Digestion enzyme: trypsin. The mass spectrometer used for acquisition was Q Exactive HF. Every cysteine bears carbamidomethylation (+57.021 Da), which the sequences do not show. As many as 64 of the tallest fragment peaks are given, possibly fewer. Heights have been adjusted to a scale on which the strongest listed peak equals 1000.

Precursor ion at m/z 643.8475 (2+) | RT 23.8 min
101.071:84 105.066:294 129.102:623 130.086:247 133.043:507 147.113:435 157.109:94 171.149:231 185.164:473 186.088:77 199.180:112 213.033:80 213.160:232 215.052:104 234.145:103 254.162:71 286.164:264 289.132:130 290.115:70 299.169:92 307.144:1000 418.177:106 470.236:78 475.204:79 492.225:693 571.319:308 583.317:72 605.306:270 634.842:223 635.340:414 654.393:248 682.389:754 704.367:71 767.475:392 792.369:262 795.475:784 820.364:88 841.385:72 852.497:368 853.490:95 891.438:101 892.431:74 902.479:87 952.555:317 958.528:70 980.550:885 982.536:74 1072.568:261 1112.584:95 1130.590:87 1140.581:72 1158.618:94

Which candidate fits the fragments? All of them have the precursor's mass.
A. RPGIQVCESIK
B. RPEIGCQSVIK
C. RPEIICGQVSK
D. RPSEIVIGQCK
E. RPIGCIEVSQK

D
Matched b and y ions per candidate: 4 for A, 5 for B, 5 for C, 14 for D and 4 for E.

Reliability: 99%
What each peak is: {"307.14": "y2", "980.55": "b9", "795.48": "b7", "682.39": "b6", "492.23": "y4", "129.10": "y1-H2O", "133.04": "imm. C(cam)", "185.16": "internal IV-CO", "147.11": "y1", "635.34": "p-NH3²⁺", "767.48": "a7", "852.50": "b8", "952.56": "a9", "605.31": "y5", "654.39": "a6", "130.09": "y1-NH3", "213.16": "internal IV", "634.84": "p-H2O²⁺", "289.13": "y2-H2O", "418.18": "y3-NH3", "1112.58": "y10-H2O", "299.17": "internal IGQ", "1130.59": "y10", "101.07": "imm. Q", "475.20": "y4-NH3", "470.24": "b4", "186.09": "internal GQ", "583.32": "b5", "1140.58": "b10", "254.16": "b2", "704.37": "y6", "290.12": "y2-NH3"}